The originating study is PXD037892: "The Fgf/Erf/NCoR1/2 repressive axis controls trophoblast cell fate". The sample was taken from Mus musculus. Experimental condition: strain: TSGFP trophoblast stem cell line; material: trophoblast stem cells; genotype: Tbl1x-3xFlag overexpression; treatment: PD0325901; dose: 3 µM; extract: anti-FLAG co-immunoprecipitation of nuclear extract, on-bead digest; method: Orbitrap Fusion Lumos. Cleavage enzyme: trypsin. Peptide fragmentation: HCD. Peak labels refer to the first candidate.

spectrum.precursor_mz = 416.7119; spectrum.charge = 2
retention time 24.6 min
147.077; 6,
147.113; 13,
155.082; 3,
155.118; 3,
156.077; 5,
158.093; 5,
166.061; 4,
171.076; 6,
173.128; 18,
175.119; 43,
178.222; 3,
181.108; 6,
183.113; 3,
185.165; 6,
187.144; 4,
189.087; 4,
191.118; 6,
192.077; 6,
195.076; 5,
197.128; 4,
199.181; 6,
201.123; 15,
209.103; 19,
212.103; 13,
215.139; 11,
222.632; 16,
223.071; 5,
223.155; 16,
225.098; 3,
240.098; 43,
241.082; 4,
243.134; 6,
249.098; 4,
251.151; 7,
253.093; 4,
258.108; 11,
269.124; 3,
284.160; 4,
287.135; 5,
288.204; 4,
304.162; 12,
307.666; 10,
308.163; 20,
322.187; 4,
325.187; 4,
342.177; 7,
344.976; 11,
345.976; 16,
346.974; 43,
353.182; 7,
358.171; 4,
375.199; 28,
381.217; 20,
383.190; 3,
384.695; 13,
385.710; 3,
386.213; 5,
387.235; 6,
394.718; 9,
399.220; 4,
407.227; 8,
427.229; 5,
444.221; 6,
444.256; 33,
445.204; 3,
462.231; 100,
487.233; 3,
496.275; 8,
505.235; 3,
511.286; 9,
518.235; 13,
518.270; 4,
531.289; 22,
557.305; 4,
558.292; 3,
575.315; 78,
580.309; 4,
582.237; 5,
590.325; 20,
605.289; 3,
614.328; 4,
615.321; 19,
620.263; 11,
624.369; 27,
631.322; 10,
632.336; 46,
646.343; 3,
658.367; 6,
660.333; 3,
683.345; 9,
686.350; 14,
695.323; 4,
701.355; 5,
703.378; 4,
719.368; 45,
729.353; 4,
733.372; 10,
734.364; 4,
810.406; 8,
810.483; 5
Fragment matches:
ion	m/z
y1+ +R	175.119
y2+ +E	304.162
y3+ +A	375.199
y4+ +S	462.231
y5+ +L	575.315
y6+ +Q	703.378
b2+ +EQ	258.108
y1-NH3+	158.093
y2-NH3+	287.135
y3-NH3+	358.171
y4-H2O+	444.221
y4-NH3+	445.204
y5-H2O+	557.305
y5-NH3+	558.292
y6-NH3+	686.350
b2-H2O+	240.098
b2-NH3+	241.082
b3-H2O+	353.182
Call: EQLSAER
ID confidence: 0.99
Molecular formula: C33H57N11O14
Theoretical neutral mass: 831.4086 Da
Intensity explained: 32%
Backbone bonds with an ion: 6 of 6
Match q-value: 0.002
Protein's organism: Mus musculus
Observed mass: 831.409 Da
Order taken from the database: none